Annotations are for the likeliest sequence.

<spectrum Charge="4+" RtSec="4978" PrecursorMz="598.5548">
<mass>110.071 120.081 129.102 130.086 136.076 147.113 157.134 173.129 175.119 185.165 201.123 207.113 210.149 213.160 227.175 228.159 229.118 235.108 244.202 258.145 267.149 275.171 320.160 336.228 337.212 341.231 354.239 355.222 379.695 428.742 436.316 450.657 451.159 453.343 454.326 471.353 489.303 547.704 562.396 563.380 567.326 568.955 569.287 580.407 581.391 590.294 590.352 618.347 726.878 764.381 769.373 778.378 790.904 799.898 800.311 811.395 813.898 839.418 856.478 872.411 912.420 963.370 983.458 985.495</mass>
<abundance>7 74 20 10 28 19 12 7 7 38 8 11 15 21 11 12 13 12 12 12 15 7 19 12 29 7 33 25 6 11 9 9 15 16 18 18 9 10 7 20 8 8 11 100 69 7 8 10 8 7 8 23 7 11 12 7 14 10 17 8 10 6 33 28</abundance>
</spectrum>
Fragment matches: imm. F = 120.081 | y1-H2O+ = 129.102 | y1-NH3+ = 130.086 | y1+ = 147.113 | a2+ = 157.134 | y2-NH3+ = 258.145 | y2+ = 275.171 | b3+ = 341.231 | y4+ = 489.303 | b5+ = 567.326 | y5+ = 618.347 | y12++ = 726.878 | b14-H2O++ = 769.373 | b14++ = 778.378 | y14++ = 790.904 | b7+ = 811.395 | b15++ = 813.898 | y15-H2O++ = 839.418
Best hit: ALRPEEDGAFRPSEAFETLQK - 0.99
Modifications: none
Formula: C105H163N29O35
Calculated monoisotopic mass: 2390.1866 Da
Mass error: +1.4 ppm
Share of listed intensity explained: 25%
Bond coverage: 10 of 20
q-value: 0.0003
From protein: Cytoskeleton associated protein 4 (CKAP4, F1ME65)
Protein positions: 374-394
Taxon: Bos taurus
Termini: one end was not made by the enzyme
Order not shown by the fragments: A1-R3, P4-E5, E6-D7, G8-A9, F10-E14, T18-L19

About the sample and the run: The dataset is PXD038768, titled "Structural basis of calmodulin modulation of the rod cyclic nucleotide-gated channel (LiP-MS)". Source organism: Bos taurus. Conditions of this sample: material: rod outer segment membranes. The proteins were cleaved with trypsin. Spectra were acquired by HCD fragmentation; the instrument was Orbitrap Exploris 480.